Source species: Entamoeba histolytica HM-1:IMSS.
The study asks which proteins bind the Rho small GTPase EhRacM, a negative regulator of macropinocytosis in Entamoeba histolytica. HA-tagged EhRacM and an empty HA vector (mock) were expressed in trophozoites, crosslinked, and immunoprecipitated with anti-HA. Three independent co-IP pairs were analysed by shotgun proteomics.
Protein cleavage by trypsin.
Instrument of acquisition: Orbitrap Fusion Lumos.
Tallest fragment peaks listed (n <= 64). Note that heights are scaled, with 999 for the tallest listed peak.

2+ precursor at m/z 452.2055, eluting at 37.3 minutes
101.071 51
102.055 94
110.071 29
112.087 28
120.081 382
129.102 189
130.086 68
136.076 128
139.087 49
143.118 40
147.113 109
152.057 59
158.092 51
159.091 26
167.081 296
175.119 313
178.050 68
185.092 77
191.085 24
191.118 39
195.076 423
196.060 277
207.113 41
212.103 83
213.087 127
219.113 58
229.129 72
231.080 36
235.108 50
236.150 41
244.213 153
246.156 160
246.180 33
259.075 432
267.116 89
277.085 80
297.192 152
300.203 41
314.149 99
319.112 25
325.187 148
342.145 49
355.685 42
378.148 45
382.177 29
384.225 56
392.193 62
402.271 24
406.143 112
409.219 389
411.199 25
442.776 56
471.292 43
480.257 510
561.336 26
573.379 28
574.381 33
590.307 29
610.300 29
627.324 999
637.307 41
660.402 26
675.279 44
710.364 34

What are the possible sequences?
EM[+15.9949]FAYAR
Reliability: secure

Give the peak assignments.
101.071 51 unassigned
102.055 94 a1
110.071 29 unassigned
112.087 28 immonium R-NH3
120.081 382 immonium F
129.102 189 unassigned
130.086 68 unassigned
136.076 128 immonium Y
139.087 49 unassigned
143.118 40 unassigned
147.113 109 unassigned
152.057 59 unassigned
158.092 51 y1-NH3
159.091 26 unassigned
167.081 296 unassigned
175.119 313 y1
178.050 68 unassigned
185.092 77 unassigned
191.085 24 unassigned
191.118 39 internal FA-CO
195.076 423 unassigned
196.060 277 unassigned
207.113 41 internal AY-CO
212.103 83 unassigned
213.087 127 b2-CH4SO
219.113 58 internal FA
229.129 72 y2-NH3
231.080 36 unassigned
235.108 50 internal AY
236.150 41 unassigned
244.213 153 unassigned
246.156 160 y2
246.180 33 unassigned
259.075 432 b2-H2O
267.116 89 unassigned
277.085 80 b2
297.192 152 unassigned
300.203 41 unassigned
314.149 99 unassigned
319.112 25 unassigned
325.187 148 unassigned
342.145 49 unassigned
355.685 42 unassigned
378.148 45 unassigned
382.177 29 internal FAY
384.225 56 unassigned
392.193 62 y3-NH3
402.271 24 unassigned
406.143 112 b3-H2O
409.219 389 y3
411.199 25 unassigned
442.776 56 unassigned
471.292 43 unassigned
480.257 510 y4
561.336 26 unassigned
573.379 28 unassigned
574.381 33 unassigned
590.307 29 unassigned
610.300 29 y5-NH3
627.324 999 y5
637.307 41 unassigned
660.402 26 unassigned
675.279 44 unassigned
710.364 34 y6-CH4SO

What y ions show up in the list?
y1, y2, y3, y4 and y5.

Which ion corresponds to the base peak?
The signal at m/z 627.324 is annotated y5: the last 5 residues (FAYAR), charge 1+.